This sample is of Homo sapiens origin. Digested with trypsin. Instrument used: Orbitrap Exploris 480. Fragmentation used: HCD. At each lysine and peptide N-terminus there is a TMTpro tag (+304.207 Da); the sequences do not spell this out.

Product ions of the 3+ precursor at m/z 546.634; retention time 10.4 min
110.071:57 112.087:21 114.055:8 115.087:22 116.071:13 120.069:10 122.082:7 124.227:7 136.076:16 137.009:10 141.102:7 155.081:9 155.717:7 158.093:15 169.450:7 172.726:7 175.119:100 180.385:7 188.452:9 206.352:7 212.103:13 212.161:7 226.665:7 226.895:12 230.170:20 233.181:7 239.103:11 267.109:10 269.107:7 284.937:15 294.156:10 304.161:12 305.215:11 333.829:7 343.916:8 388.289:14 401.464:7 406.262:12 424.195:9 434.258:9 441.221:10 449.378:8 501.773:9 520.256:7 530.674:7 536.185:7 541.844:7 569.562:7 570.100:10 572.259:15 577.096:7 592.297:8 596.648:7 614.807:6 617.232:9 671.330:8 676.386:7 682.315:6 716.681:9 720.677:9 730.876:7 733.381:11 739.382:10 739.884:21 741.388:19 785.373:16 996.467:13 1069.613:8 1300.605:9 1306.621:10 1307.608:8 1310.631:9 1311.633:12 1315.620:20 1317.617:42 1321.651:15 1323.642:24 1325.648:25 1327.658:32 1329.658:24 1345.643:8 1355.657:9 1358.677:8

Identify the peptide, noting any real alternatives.
  EAKEMHER [0.98]

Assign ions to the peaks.
110.071	immonium H
112.087	immonium R-NH3
158.093	y1-NH3
175.119	y1
304.161	y2
305.215	whole tag
406.262	a1
424.195	y3-NH3
434.258	b1
441.221	y3
572.259	y4

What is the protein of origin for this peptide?
DnaJ homolog subfamily C member 8 (DNAJC8, O75937), residues 181 to 188.

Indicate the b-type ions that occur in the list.
b1.

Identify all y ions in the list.
y1, y2, y3 and y4.